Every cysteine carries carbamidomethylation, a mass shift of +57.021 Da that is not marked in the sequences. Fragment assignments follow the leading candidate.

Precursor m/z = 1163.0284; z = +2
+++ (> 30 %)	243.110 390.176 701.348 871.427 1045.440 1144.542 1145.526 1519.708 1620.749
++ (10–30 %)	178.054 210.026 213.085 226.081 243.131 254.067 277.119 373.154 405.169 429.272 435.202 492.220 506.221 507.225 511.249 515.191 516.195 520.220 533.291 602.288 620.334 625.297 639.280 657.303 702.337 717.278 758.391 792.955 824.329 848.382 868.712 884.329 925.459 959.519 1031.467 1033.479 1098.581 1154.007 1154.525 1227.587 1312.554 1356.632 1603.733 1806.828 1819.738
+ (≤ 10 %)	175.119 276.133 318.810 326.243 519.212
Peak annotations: 533.291 = y5, 620.334 = y6, 871.427 = y8, 1227.587 = y11, 1356.632 = y12, 1519.708 = y13, 1620.749 = y14, 1806.828 = y15, 243.110 = b2, 390.176 = b3, 519.212 = b4, 1603.733 = y14-NH3, 1033.479 = y17-NH3++, 226.081 = b2-NH3, 373.154 = b3-NH3, 1154.007 = precursor-H2O++, 1154.525 = precursor-NH3++
Top candidate: NQFEWTYEENINHSSEAVK
Chance of being right: 0.99
Molecular formula: C102H145N27O36
Precursor error: +3.3 ppm
Share of listed intensity explained: 38%
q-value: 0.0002
Protein: folate gamma-glutamyl hydrolase (NEMVEDRAFT_v1g182128, A7RUK5)
Order not fixed by the main ion series: N1-Q2, E9-I11, N12-H13, S15-K19

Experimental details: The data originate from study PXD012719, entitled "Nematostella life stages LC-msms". The material is from Nematostella vectensis. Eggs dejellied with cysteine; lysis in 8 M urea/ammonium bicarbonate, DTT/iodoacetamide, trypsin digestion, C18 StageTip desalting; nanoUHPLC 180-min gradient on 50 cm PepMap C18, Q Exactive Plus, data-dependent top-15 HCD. Digestion protease: trypsin. Precursors were fragmented using HCD.